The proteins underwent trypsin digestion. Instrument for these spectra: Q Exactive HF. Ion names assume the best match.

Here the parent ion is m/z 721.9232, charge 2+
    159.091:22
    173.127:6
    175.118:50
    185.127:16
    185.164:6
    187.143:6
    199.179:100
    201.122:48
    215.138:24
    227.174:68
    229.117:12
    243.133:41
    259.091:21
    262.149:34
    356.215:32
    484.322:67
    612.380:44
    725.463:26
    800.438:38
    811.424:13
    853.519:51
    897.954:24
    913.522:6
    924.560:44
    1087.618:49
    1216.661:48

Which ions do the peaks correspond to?
m/z 199.18: a2
m/z 227.17: b2
m/z 484.32: y4
m/z 853.52: y7
m/z 175.12: y1
m/z 1087.62: y9
m/z 1216.66: y10
m/z 924.56: y8
m/z 612.38: y5
m/z 243.13: internal-IE
m/z 356.22: b3
m/z 725.46: y6
m/z 215.14: internal-IE-CO

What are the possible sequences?
1. LIEYAQLQPVLR | confident

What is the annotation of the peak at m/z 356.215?
For m/z 356.215, the assignment is b3: the first 3 residues (LIE), charge 1+.

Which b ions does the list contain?
b2 and b3.

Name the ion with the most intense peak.
You are looking at a2 at m/z 199.179, which corresponds to the first 2 residues (LI), charge 1+, minus CO.